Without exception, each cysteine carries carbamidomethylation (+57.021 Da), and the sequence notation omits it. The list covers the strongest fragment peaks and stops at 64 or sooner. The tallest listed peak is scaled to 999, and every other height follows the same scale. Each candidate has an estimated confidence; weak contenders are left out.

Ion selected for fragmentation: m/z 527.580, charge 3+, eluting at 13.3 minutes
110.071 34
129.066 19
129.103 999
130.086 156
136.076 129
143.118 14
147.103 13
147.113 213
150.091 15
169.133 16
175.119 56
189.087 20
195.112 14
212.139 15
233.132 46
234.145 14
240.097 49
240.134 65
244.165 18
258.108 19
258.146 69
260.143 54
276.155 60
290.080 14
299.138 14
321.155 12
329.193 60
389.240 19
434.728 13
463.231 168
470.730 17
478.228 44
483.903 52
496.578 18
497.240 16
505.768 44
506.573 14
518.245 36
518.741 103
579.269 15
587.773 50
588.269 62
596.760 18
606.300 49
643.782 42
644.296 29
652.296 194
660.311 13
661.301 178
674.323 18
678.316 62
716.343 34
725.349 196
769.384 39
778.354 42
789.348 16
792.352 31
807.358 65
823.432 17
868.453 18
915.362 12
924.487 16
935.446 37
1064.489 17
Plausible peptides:
1) MKEQEKECELEK (0.99)
Modifications: only the fixed ones; Chemical formula: C64H109N17O25S2; Monoisotopic mass: 1579.7222 Da; Share of listed intensity explained: 65%; From protein: Protein PRRC2C (PRRC2C, Q9Y520); Neutral mass: 1579.718 Da; Order not shown by the fragments: E3-Q4, C8-E9
Peak assignments:
* 129.103 = y1-H2O+
* 130.086 = y1-NH3+
* 147.113 = y1+
* 258.146 = y2-H2O+
* 260.143 = b2+
* 276.155 = y2+
* 389.240 = y3+
* 483.903 = y11+++
* 587.773 = y9-H2O++
* 588.269 = y9-NH3++
* 596.760 = b9++
* 644.296 = b10-H2O++
* 652.296 = y10-H2O++
* 660.311 = y5-H2O+
* 661.301 = y10++
* 678.316 = y5+
* 716.343 = y11-H2O++
* 725.349 = y11++
* 789.348 = y6-H2O+
* 807.358 = y6+
* 935.446 = y7+
* 1064.489 = y8+

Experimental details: organism=Homo sapiens. Experimental condition: material: erythroid cells differentiated from umbilical cord blood; fraction: SCX fraction 3; method: label-free, Q Exactive. enzyme=trypsin. Peptides were fragmented with HCD.